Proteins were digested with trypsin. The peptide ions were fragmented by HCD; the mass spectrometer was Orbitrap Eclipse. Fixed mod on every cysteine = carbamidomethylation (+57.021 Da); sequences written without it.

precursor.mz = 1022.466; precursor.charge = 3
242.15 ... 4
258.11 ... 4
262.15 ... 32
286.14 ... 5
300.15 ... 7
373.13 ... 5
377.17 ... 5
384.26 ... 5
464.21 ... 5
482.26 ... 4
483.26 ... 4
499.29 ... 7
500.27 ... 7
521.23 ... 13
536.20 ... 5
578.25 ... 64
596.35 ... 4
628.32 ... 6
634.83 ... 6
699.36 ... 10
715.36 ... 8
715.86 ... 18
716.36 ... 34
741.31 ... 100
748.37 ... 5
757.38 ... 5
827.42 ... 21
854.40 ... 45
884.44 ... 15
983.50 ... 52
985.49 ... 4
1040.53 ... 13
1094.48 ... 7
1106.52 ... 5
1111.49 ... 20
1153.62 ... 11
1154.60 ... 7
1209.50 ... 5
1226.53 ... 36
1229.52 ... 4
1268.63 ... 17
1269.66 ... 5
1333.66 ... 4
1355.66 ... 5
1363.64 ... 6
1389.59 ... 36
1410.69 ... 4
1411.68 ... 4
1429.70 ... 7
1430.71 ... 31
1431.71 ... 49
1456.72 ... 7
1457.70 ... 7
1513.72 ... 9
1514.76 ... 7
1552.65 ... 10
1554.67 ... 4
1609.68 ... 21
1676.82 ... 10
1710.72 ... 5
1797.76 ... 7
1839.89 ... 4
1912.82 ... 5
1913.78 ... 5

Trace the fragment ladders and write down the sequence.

A neutral mass of 3064.376 Da follows from the precursor at m/z 1022.466 with charge 3+.

y series from the C-terminal end, starting value H2O + H+ (19.018):
y2 262.15: +243.13 = a mass that would fit D + K, or R + S
y3 377.17: +115.02 = D
y4 464.21: +87.04 = S
y5 521.23: +57.02 = G
y6 578.25: +57.02 = G
y7 741.31: +163.06 = Y
y8 854.40: +113.09 = L/I
y10 1111.49: +257.09 = a mass that would fit C(+57.02) + P, or E + Q
y11 1226.53: +115.04 = D
y12 1389.59: +163.06 = Y
y13 1552.65: +163.06 = Y
y14 1609.68: +57.03 = G
y15 1710.72: +101.04 = T
y16 1797.76: +87.04 = S
The last y ion falls 1267.62 short of MH+, which corresponds to an unresolved gap

Take a proton (1.007) as the start and read the b series from the N-terminus:
b(n) 384.26: +383.25 = an unresolved gap
b(n) 499.29: +115.03 = D
b(n) 628.32: +129.03 = E
b(n) 699.36: +71.04 = A
b(n) 827.42: +128.06 = Q
b(n) 884.44: +57.02 = G
b(n) 983.50: +99.06 = V
b(n) 1040.53: +57.03 = G
b(n) 1153.62: +113.09 = L/I
b(n) 1268.63: +115.01 = D
b(n) 1355.66: +87.03 = S
b(n) 1456.72: +101.06 = T
b(n) 1513.72: +57.00 = G

What the steps support is [gap 383.25]DEAQGVGLDSTGYYD[gap 257.09]LYGGSD[gap 243.13]; they leave the rest open. I and L are not distinguished.

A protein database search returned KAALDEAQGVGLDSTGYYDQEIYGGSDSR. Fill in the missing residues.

Gap 383.25 -> KAAL (383.253)
Gap 257.09 -> QE (257.101)
Gap 243.13 -> SR (243.133)
The peptide's calculated mass is 3064.390 Da.

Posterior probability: 99%
Labelled peaks: y2 262.15 | y3 377.17 | y4 464.21 | y5 521.23 | y6 578.25 | y7 741.31 | y8 854.40 | y10 1111.49 | y11 1226.53 | y12 1389.59 | y13 1552.65 | y14 1609.68 | y15 1710.72 | y16 1797.76 | y17 1912.82 | b4 384.26 | b5 499.29 | b6 628.32 | b7 699.36 | b8 827.42 | b9 884.44 | b10 983.50 | b11 1040.53 | b12 1153.62 | b13 1268.63 | b13^2 634.83 | b14 1355.66 | b15 1456.72 | b16 1513.72 | b16^2 757.38 | b17 1676.82 | b18 1839.89 | b21^2 1106.52 | y10-NH3 1094.48 | y11-NH3 1209.50 | b5-NH3 482.26 | b10-H2O^2 483.26 | b16-H2O^2 748.37 | int(QE) 258.11 | int(GLD) 286.14 | int(ALD) 300.15 | int(DQE) 373.13